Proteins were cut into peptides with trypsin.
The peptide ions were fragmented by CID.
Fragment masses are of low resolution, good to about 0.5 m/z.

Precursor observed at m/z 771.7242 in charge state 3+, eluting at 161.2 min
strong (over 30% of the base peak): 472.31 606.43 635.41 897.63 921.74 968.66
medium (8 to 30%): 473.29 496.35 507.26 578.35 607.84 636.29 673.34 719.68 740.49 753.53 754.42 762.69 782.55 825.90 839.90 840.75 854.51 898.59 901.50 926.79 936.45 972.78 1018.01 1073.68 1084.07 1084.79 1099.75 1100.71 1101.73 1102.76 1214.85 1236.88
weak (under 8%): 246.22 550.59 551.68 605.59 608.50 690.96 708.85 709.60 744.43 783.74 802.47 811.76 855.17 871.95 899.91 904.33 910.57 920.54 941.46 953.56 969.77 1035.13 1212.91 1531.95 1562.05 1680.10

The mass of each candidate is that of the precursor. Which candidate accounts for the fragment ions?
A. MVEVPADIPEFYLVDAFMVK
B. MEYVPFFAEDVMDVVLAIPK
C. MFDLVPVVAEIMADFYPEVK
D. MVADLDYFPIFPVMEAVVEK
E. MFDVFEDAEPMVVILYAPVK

C, namely MFDLVPVVAEIMADFYPEVK.

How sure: almost certain
Peak labels: y2 = 246.22 | y4 = 472.31 | y5 = 635.41 | y6 = 782.55 | y7 = 897.63 | y8 = 968.66 | y9 = 1099.75 | y9++ = 550.59 | y10 = 1212.91 | y15++ = 854.51 | y16++ = 904.33 | y18++ = 1018.01 | b4 = 507.26 | b5 = 606.43 | b7 = 802.47 | b8 = 901.50 | b9 = 972.78 | b10 = 1101.73 | b11 = 1214.85 | b11++ = 607.84 | b12++ = 673.34 | b14 = 1531.95 | b15++ = 839.90 | b16++ = 921.74 | b19++ = 1084.07 | a5 = 578.35 | y4 isotope = 473.29 | y5 isotope = 636.29 | y7 isotope = 898.59 | y8 isotope = 969.77 | y9 isotope = 1100.71 | b10 isotope = 1102.76